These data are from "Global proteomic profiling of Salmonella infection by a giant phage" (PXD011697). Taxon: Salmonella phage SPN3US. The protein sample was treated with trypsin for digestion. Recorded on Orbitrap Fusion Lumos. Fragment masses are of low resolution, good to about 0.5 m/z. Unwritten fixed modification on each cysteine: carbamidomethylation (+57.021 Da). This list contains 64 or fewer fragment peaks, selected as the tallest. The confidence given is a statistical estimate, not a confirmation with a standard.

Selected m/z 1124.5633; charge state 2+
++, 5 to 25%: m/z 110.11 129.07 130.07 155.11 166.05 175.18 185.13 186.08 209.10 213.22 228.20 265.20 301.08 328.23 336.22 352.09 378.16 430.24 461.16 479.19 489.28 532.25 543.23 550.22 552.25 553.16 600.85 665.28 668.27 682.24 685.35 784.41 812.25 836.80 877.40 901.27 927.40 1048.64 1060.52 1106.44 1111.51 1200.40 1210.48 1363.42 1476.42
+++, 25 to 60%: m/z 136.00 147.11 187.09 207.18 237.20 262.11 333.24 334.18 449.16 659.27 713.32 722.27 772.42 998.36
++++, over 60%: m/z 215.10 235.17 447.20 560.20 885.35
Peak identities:
mz,ion
147.11,y(1) +K
262.11,y(2) +D
333.24,y(3) +A
447.20,y(4) +N
560.20,y(5) +L
659.27,y(6) +V
772.42,y(7) +I
1048.64,y(9) +YI
215.10,b(2) +AE[Methyl]
378.16,b(3) +Y
479.19,b(4) +T
713.32,b(6) +PH
812.25,b(7) +V
927.40,b(8) +D
1200.40,b(11) +TGD
600.85,b(11)²⁺
1363.42,b(12) +Y
682.24,b(12)²⁺
129.07,y(1)-H2O
430.24,y(4)-NH3
461.16,b(4)-H2O
187.09,a(2)
685.35,a(6)
784.41,a(7)
543.23,y(5)-NH3 or b(10)²⁺
885.35,y(16)²⁺ or y(8)
110.11,imm H
136.00,imm Y
Likeliest peptide: AE[Methyl]YTPHVDTGDYIIVLNADK (confidence 0.90)
Chemical formula: C101H154N24O34; Monoisotopic mass: 2247.1059 Da; Precursor mass error: +2.7 ppm; Share of listed intensity explained: 57%; Residues whose order the peaks leave open: A1-E2, P5-H6, T9-D11